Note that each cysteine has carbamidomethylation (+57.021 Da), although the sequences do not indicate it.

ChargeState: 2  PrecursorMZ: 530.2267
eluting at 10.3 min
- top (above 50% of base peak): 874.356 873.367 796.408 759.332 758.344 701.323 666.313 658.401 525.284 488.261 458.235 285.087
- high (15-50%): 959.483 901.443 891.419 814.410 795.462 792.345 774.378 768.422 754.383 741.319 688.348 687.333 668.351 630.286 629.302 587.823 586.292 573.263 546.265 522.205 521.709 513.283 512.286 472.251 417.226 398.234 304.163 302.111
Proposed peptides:
* WDEGNGPER: 0.99
Mods: none
Chemical formula: C44H62N14O17
Calculated mass: 1058.4417 Da
Intensity explained: 23%
Cleavages seen: 5 of 8
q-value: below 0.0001
Order not shown by the fragments: G4-N5, G6-P7, E8-R9
Fragment annotation:
m/z 302.111: b2
m/z 304.163: y2
m/z 458.235: y4
m/z 521.709: precursor-17^2
m/z 629.302: y6
m/z 741.319: y7-17
m/z 758.344: y7
m/z 873.367: y8
Probable second peptide in the scan: TGSLDNPAER (2+, m/z 530.26): y4 472.251, y5 586.292, y6 701.323, y7 814.410, y8 901.443

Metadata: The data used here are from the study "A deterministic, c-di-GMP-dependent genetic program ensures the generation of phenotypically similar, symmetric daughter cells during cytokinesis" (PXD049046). Organism: Myxococcus xanthus. Recorded for this sample: material: cells; treatment: biotin 100 µM and cephalexin 35 µg/ml; time: 4 h; medium: 1% CTT liquid medium; extract: streptavidin enrichment of biotinylated proteins, on-bead tryptic digest. Digestion enzyme: trypsin. Precursors were fragmented using HCD; instrument: Orbitrap Exploris 480.